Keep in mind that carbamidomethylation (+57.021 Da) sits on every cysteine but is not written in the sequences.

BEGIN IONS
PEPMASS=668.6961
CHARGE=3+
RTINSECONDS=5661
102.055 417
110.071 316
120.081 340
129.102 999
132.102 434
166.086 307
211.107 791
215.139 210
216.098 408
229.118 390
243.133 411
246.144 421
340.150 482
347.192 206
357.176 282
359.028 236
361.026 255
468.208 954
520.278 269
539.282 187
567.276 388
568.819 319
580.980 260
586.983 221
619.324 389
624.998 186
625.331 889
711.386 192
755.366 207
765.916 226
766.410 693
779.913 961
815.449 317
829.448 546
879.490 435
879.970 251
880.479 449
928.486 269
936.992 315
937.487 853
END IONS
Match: LN(-nh3)EQVKAIKELGDHVTNL
Match confidence: toss-up, 60%
Lower-ranked matches: LNEQ(-nh3)VKAIKELGDHVTNL [long shot, 15%]
Peak annotations for the first candidate: 779.913 is b14(2+), 468.208 is b4, 937.487 is y17-NH3(2+), 211.107 is b2, 766.410 is b7, 829.448 is b15(2+), 340.150 is b3, 880.479 is b16(2+) M+1, 879.490 is b8, 132.102 is y1, 246.144 is y2, 102.055 is imm E, 243.133 is internal-EL, 216.098 is internal-TN, 229.118 is y2-NH3, 567.276 is b5, 568.819 is b10(2+), 110.071 is imm H, 936.992 is b17(2+), 357.176 is internal-EQV, 928.486 is b17-NH3(2+), 879.970 is b16(2+), 215.139 is internal-EL-CO, 755.366 is y7, 347.192 is y3, 711.386 is b13(2+), 539.282 is a5

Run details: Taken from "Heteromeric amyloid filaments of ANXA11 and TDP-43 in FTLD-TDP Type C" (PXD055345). The origin of the sample is Homo sapiens. Conditions of this sample: material: prefrontal cortex, sarkosyl-insoluble filament extract; clinical group: FTLD-TDP type C; extract: sarkosyl-insoluble, chymotrypsin digest; fraction: 1. Peptides were produced with chymotrypsin as the protease. Tandem mass spectra were obtained on Q Exactive Plus by means of HCD fragmentation.